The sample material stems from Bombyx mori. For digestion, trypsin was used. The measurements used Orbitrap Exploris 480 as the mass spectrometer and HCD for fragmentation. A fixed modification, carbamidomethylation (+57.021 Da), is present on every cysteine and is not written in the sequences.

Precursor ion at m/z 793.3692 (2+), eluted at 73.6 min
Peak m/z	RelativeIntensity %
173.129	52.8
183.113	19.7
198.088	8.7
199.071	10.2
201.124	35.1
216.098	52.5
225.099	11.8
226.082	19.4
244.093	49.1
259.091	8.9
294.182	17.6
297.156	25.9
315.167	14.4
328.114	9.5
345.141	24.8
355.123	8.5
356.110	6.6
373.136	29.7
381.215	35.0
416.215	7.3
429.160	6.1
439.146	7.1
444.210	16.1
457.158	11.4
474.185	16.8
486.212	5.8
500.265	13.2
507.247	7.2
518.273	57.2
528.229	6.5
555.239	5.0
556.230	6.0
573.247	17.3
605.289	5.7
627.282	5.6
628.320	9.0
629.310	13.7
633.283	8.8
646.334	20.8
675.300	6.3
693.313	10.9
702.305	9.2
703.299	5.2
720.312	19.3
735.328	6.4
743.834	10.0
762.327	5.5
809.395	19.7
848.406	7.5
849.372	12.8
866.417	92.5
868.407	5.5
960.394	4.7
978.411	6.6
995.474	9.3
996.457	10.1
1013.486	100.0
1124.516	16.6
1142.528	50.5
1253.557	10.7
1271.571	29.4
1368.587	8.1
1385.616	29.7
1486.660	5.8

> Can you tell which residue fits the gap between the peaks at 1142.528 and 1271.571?
The step is 129.043; glutamate (E) has residue mass 129.043 and matches it.

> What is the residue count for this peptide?
Peptide length = 13 residues.

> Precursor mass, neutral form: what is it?
Applying (m/z − 1.00728) × 2 yields 1584.724 Da.

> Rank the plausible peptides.
VTNEEFGYQHSFK [confident]

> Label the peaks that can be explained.
294.182 [y2]; 381.215 [y3]; 518.273 [y4]; 646.334 [y5]; 809.395 [y6]; 866.417 [y7]; 1013.486 [y8]; 507.247 [y8^2]; 1142.528 [y9]; 1271.571 [y10]; 1385.616 [y11]; 693.313 [y11^2]; 1486.660 [y12]; 743.834 [y12^2]; 201.124 [b2]; 315.167 [b3]; 444.210 [b4]; 573.247 [b5]; 500.265 [y4-H2O]; 628.320 [y5-H2O]; 629.310 [y5-NH3]; 848.406 [y7-H2O]; 995.474 [y8-H2O]; 996.457 [y8-NH3]; 1124.516 [y9-H2O]; 1253.557 [y10-H2O]; 627.282 [y10-H2O^2]; 1368.587 [y11-NH3]; 735.328 [y12-NH3^2]; 183.113 [b2-H2O]; 297.156 [b3-H2O]; 555.239 [b5-H2O]; 556.230 [b5-NH3]; 702.305 [b6-H2O]; 703.299 [b6-NH3]; 173.129 [a2]; 416.215 [a4]; 198.088 [int. TN-H2O]; 216.098 [int. TN]; 225.099 [int. HS]; 226.082 [int. NE-H2O]; 244.093 [int. NE]; 259.091 [int. EE]; 345.141 [int. TNE]; 355.123 [int. NEE-H2O]; 373.136 [int. NEE]; 474.185 [int. TNEE]; 486.212 [int. GYQH]